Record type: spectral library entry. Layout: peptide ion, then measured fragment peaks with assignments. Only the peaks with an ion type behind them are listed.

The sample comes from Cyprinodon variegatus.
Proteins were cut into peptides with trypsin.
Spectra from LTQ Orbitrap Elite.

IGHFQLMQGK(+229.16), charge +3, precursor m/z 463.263
101.070 | 10 [imm Q]
104.053 | 41 [imm M]
110.071 | 46 [imm H]
120.081 | 13 [imm F]
167.093 | 8 [internal GH-CO]
188.641 | 2 [y1^2]
195.088 | 24 [internal GH]
217.153 | 3 [y2^2]
230.170 | 44 [intact tag]
242.151 | 3 [internal QL]
257.139 | 8 [internal HF-CO]
272.669 | 4 [y3-NH3^2]
276.134 | 11 [internal FQ]
280.176 | 5 [a3]
285.135 | 12 [internal HF]
290.161 | 5 [b3-H2O]
292.153 | 2 [b5^2]
308.172 | 66 [b3]
342.157 | 14 [internal GHF]
376.275 | 39 [y1]
389.217 | 2 [internal FQL]
413.194 | 7 [internal HFQ]
427.245 | 21 [a4]
433.297 | 100 [y2]
455.240 | 28 [b4]
470.214 | 26 [internal GHFQ]
526.279 | 2 [internal HFQL]
544.329 | 50 [y3-NH3]
555.302 | 11 [a5]
561.356 | 55 [y3]
565.287 | 2 [b5-H2O]
566.273 | 5 [b5-NH3]
583.299 | 46 [b5]
668.390 | 10 [a6]
675.370 | 4 [y4-NH3]
692.397 | 7 [y4]
696.381 | 6 [b6]
ID confidence: near certain, 99%

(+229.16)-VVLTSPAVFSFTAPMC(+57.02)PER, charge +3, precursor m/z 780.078
120.081 | 44 [imm F]
169.097 | 13 [internal PA]
175.118 | 35 [y1]
230.170 | 43 [intact tag]
301.244 | 26 [a1]
329.238 | 28 [b1]
384.186 | 24 [y3-NH3]
389.130 | 17 [internal PMC(+57.02)]
401.214 | 14 [y3]
428.306 | 47 [b2]
541.391 | 38 [b3]
561.242 | 27 [y4]
642.437 | 38 [b4]
711.459 | 61 [b5-H2O]
729.469 | 83 [b5]
789.336 | 79 [y6]
869.561 | 24 [a7]
897.561 | 100 [b7]
961.414 | 35 [y8]
1195.524 | 20 [y10]
ID confidence: near certain, 99%